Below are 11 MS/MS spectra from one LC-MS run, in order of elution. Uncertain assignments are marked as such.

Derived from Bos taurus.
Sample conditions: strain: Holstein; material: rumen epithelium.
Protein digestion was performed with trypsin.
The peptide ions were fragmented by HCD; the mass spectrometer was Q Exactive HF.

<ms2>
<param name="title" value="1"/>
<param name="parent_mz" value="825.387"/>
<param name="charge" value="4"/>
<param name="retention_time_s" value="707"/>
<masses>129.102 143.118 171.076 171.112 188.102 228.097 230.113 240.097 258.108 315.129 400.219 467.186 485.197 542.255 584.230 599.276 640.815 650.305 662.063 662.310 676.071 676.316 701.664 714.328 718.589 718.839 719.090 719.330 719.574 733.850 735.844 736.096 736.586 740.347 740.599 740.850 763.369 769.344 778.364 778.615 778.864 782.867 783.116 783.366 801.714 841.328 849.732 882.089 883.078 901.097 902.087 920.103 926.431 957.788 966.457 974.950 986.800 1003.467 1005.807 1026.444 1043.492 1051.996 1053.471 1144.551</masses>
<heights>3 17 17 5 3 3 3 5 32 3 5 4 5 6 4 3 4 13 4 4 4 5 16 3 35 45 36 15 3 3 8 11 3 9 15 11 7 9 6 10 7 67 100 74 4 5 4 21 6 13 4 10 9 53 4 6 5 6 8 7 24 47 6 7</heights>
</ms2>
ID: GIP[Oxidation]GSP[Oxidation]GGPGSDGKPGPP[Oxidation]GSQGETGRP[Oxidation]GPP[Oxidation]GSP[Oxidation]GPR (0.30); none of these (0.70)
Peak labels:
y10: 966.46
y13++: 640.82
y15++: 733.85
y19++: 926.43
y20++: 974.95
y20+++: 650.31
y21++: 1003.47
y22++: 1052.00
y22+++: 701.66
y24++: 1144.55
y24+++: 763.37
y25+++: 801.71
y27+++: 849.73
y28+++: 882.09
y29+++: 901.10
y30+++: 920.10
y31+++: 957.79
y32+++: 986.80
y33+++: 1005.81
y34+++: 1043.49
y34++++: 782.87
b2: 171.11
b26+++: 778.36
a2: 143.12
internal P[Oxidation]GG: 228.10
internal P[Oxidation]GS-H2O: 240.10
internal P[Oxidation]GS: 258.11
internal QGE: 315.13
internal P[Oxidation]GSP[Oxidation]GG: 485.20
internal PGSDGK: 542.26
y34++++ 13C: 783.12
y34++++ 13C2: 783.37

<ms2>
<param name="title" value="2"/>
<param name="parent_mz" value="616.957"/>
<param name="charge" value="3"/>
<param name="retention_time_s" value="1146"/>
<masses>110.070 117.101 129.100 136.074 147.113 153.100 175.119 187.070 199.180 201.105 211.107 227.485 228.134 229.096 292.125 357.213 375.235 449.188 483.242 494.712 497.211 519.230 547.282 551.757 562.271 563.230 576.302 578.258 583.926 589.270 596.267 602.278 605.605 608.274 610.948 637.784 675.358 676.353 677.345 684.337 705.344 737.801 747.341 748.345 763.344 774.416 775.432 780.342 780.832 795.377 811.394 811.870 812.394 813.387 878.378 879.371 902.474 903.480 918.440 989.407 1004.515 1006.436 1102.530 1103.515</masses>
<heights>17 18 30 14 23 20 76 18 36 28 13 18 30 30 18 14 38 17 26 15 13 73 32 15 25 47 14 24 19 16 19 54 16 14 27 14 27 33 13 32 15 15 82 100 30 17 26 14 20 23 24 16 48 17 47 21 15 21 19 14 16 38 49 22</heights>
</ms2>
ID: VQQLQTSVDQHGDSLR and a calcium ion in place of two protons (+37.947 Da), position not fixed by the fragments (0.40); none of these (0.60)
Peak labels:
y1: 175.12
y3: 375.24
y5: 547.28
y6: 684.34
y7: 812.39
y13++: 747.34
b2: 228.13
b13++: 737.80
y7-NH3: 795.38
b2-NH3: 211.11
parent-H2O+++: 610.95
imm. H: 110.07

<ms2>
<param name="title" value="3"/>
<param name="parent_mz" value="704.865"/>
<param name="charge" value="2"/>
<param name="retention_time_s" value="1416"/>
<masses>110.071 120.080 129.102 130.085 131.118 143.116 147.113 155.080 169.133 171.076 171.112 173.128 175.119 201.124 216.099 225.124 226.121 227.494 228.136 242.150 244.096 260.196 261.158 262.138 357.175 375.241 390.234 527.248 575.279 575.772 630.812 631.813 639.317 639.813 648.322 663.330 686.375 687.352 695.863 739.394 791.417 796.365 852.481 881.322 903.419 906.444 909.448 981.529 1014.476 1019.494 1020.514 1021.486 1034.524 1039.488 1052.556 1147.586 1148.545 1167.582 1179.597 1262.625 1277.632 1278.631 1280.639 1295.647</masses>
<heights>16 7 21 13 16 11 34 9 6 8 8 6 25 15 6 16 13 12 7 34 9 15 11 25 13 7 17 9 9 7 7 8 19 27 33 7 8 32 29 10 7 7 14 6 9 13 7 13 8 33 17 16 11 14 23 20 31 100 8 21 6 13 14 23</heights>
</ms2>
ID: IQDAEIVLDKDK, carrying a sodium ion in place of a proton (+21.982 Da) at an undetermined site (0.90)
From protein: BPI fold containing family A, member 2C (BSP30C, Q0PH99)
Peak labels:
y1: 147.11
y2: 262.14
y3: 390.23
y4: 527.25
y6: 739.39
y7: 852.48
y8: 981.53
y9: 1052.56
y10: 1167.58
y11: 1295.65
y11++: 648.32
b2: 242.15
b3: 357.18
b9: 1019.49
b10: 1147.59
b11: 1262.63
b11++: 631.81
y1-H2O: 129.10
y1-NH3: 130.09
y11-H2O: 1277.63
y11-NH3: 1278.63
y11-H2O++: 639.32
y11-NH3++: 639.81
b2-NH3: 225.12
parent-H2O++: 695.86

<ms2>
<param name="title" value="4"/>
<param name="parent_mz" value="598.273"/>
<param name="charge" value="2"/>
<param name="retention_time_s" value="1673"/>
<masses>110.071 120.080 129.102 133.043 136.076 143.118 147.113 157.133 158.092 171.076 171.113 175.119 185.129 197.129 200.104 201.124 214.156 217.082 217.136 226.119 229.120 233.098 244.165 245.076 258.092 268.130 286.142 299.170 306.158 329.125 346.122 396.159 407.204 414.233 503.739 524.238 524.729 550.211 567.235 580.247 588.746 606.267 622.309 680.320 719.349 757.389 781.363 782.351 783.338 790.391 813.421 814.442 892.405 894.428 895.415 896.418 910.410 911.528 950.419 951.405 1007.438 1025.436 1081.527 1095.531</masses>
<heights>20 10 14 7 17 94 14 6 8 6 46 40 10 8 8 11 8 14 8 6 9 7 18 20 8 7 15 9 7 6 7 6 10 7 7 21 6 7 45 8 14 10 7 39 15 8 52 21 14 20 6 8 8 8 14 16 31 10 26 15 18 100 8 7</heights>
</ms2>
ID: FPC[Carbamidomethyl]ALAC[Carbamidomethyl]EAR via the M+1 peak (0.90)
From protein: Laminin subunit alpha-3 (LAMA3, A0AAA9RWY8) | Order not fixed by the main ion series: A6-A9
Peak labels:
y1: 175.12
y5: 606.27
y6: 719.35
y7: 790.39
y8: 950.42
y9++: 524.24
y1-NH3: 158.09
a2: 217.14
imm. F: 120.08
imm. C(cam): 133.04

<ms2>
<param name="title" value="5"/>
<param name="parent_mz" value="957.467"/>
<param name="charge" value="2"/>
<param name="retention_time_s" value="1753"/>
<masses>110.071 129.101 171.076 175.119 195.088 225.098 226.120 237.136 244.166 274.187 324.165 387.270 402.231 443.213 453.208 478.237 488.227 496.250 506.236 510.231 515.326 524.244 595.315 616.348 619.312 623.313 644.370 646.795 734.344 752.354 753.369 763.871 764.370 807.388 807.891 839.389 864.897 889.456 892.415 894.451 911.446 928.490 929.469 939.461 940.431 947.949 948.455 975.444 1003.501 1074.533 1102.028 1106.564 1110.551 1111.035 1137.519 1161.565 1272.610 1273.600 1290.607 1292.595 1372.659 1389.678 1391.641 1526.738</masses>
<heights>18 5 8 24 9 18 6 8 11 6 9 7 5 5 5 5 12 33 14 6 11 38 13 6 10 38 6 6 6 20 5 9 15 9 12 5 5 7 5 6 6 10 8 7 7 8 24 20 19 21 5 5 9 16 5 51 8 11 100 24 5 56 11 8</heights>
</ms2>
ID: LADSHVESANNMEQLVR via the M+1 peak (0.99)
From protein: Laminin subunit gamma-2 (LAMC2, A0AAA9ST58) | Order not fixed by the main ion series: L1-A2, N11-M12
Peak labels:
y1: 175.12
y2: 274.19
y3: 387.27
y4: 515.33
y5: 644.37
y7: 889.46
y8: 1003.50
y9: 1074.53
y10: 1161.57
y11: 1290.61
y12: 1389.68
y13: 1526.74
y13++: 763.87
y14++: 807.39
y15++: 864.90
b5: 524.24
b6: 623.31
b7: 752.35
b8: 839.39
y11-H2O: 1272.61
y12-NH3: 1372.66
b5-H2O: 506.24
b7-H2O: 734.34
b9-H2O: 892.42
a5: 496.25
a6: 595.32
parent-H2O++: 947.95
parent-NH3++: 948.46
internal SH: 225.10
internal HV: 237.14
internal SHV: 324.17
internal SHVE: 453.21
imm. H: 110.07
y13++ 13C: 764.37
y14++ 13C: 807.89

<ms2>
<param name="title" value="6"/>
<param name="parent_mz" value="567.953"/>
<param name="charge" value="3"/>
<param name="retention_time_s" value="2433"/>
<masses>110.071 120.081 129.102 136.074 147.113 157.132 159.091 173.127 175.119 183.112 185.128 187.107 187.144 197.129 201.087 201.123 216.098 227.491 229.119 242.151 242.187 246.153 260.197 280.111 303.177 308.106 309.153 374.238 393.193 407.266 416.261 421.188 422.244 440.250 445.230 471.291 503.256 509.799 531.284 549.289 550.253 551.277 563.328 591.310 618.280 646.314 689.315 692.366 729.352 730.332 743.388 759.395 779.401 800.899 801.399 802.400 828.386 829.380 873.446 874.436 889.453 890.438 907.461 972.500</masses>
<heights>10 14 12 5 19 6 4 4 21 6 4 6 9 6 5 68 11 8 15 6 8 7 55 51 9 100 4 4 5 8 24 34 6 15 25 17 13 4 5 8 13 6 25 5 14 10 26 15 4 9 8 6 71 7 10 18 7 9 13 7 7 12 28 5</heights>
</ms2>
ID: SQNASLQVAIADAEQR via the M+1 peak (0.45); SQN[Deamidated]ASLQVAIADAEQR (0.35); SQNASLQ[Deamidated]VAIADAEQR (0.20)
Either deamidation, or the instrument picked a heavier isotope.
From protein: Keratin, type II cytoskeletal 78 (KRT78, A6QNX5)
Peak labels, taking the likeliest candidate:
y1: 175.12
y2: 303.18
y4: 503.26
y5: 618.28
y6: 689.32
y7: 802.40
y8: 873.45
y9: 972.50
y14++: 743.39
b2: 216.10
b7: 729.35
y7-NH3++: 393.19

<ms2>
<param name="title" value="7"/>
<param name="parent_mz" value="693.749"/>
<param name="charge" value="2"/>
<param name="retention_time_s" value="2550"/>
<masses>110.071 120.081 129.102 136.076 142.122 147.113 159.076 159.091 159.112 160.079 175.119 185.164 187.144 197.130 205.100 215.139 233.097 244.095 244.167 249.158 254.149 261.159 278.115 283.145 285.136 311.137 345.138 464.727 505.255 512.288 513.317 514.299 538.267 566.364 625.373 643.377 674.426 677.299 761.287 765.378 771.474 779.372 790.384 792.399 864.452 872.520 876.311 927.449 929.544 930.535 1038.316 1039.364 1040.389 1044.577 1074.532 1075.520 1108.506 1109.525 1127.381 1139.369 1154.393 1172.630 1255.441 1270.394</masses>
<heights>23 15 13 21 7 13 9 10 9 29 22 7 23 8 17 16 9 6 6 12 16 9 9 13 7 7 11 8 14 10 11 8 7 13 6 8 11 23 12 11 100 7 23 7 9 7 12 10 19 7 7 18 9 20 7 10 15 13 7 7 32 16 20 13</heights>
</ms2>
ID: MTDYDC[Carbamidomethyl]EFANV with a sodium ion in place of a proton (+21.982 Da); the site is not settled (0.50); none of these (0.50)
Peak labels:
y6: 761.29
y7: 876.31
y8: 1039.36
y9: 1154.39
y10: 1255.44
b2: 233.10
a2: 205.10
imm. F: 120.08
imm. Y: 136.08

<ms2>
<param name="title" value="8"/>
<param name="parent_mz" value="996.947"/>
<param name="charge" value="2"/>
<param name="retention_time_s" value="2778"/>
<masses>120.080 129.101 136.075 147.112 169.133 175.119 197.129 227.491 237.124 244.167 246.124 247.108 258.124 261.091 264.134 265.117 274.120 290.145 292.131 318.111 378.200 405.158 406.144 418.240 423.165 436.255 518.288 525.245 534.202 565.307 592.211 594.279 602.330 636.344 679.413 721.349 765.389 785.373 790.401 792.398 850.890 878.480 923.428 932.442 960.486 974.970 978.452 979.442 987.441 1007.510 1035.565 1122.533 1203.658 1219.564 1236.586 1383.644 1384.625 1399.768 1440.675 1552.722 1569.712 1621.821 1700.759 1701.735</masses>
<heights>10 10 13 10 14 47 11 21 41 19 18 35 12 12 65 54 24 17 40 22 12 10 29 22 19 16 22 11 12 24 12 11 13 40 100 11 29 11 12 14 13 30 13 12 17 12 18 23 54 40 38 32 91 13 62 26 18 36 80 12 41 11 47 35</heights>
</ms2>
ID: QYMEGFNDELEAFKDR via the M+1 peak (0.99)
From protein: Hsp90 co-chaperone Cdc37 (CDC37, Q5EAC6) | Order not fixed by the main ion series: Q1-Y2
Peak labels:
y1: 175.12
y2: 290.15
y3: 418.24
y4: 565.31
y5: 636.34
y6: 765.39
y7: 878.48
y8: 1007.51
y9: 1122.53
y10: 1236.59
y11: 1383.64
y12: 1440.68
y13: 1569.71
y13++: 785.37
y14: 1700.76
y14++: 850.89
b2: 292.13
b3: 423.17
y10-NH3: 1219.56
b2-H2O: 274.12
b3-H2O: 405.16
b3-NH3: 406.14
b4-H2O: 534.20
b5-NH3: 592.21
a2: 264.13
parent-H2O++: 987.44
internal ME: 261.09
internal MEG: 318.11
imm. F: 120.08
imm. Y: 136.08

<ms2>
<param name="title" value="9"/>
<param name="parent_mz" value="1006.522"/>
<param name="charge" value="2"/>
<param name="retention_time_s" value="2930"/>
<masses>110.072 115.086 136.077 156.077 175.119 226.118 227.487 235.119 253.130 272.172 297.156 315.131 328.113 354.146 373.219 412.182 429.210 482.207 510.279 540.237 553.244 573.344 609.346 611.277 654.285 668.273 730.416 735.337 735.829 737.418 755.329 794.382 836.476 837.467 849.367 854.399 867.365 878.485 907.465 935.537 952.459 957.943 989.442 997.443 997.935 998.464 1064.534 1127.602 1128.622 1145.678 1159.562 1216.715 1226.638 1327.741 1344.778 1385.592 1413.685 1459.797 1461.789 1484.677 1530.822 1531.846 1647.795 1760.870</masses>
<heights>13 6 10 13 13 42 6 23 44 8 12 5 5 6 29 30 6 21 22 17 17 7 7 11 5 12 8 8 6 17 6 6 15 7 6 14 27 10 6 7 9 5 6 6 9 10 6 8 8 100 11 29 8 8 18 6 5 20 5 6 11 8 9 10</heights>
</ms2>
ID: C[Pyro-carbamidomethyl]LPQADQAPLVVQVHPTR (0.75); none of these (0.25)
Peak labels:
y1: 175.12
y3: 373.22
y4: 510.28
y5: 609.35
y7: 836.48
y8: 935.54
y10: 1145.68
y10++: 573.34
y11: 1216.72
y12: 1344.78
y13: 1459.80
y14: 1530.82
y16++: 878.49
b3: 354.15
b4: 482.21
b5: 553.24
b6: 668.27
b8: 867.37
y12-NH3: 1327.74
b8-H2O: 849.37
b11-NH3: 1159.56
internal PQ: 226.12
internal HP: 235.12
internal PQA: 297.16
internal QAD: 315.13
internal PQAD: 412.18
internal PQADQ: 540.24
internal PQADQA: 611.28
imm. H: 110.07

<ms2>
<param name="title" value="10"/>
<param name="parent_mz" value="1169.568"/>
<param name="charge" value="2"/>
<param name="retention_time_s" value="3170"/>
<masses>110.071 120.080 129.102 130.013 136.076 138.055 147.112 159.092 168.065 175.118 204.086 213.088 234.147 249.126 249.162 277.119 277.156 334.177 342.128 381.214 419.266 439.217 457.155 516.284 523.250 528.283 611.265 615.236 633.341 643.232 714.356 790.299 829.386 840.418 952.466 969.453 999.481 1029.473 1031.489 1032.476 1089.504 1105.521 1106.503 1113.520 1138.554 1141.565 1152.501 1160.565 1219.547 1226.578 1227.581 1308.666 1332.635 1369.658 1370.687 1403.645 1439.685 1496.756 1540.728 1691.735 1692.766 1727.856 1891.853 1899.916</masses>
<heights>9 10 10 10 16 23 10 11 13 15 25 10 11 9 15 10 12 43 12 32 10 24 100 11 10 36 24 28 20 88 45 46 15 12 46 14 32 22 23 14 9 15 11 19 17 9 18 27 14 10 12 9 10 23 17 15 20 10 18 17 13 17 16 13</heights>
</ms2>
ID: LYGISLC[Carbamidomethyl]QAILDETKGDYEK with a sodium ion in place of a proton (+21.982 Da) (unlocalised) (0.90)
Peak labels:
y1: 147.11
y3: 439.22
y5: 611.27
y7: 840.42
y8: 969.45
y10: 1219.55
y11: 1332.64
y12: 1403.65
y14: 1691.74
y16: 1891.85
y18++: 1031.49
b2: 277.16
b3: 334.18
b12: 1369.66
b15: 1727.86
b17: 1899.92
y1-H2O: 129.10
b5-H2O: 516.28
a2: 249.16
parent-H2O++: 1160.57
imm. Y: 136.08

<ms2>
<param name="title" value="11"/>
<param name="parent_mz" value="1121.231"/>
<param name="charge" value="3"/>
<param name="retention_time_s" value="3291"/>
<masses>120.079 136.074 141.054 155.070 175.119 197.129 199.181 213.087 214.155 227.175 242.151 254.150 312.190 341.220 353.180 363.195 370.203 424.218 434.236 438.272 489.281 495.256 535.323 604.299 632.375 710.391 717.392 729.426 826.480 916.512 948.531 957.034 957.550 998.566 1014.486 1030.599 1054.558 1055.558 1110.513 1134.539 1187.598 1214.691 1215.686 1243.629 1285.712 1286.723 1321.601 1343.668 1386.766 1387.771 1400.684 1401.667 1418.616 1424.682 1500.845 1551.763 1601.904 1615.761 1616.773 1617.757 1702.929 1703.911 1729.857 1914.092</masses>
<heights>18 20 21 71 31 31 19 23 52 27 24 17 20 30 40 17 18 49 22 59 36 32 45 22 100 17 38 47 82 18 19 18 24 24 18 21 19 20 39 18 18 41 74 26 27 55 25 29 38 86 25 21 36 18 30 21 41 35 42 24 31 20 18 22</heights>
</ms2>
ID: IMTTLSVLLGVDLGSMDEEEEVATPPPPPPPK via the M+2 peak (0.90)
Order not fixed by the main ion series: I1-L5, S6-S15, M16-V22, A23-T24, P30-K32
Peak labels:
y3: 341.22
y4: 438.27
y5: 535.32
y6: 632.38
y7: 729.43
y8: 826.48
y10: 998.57
y27++: 1400.68
b15: 1500.85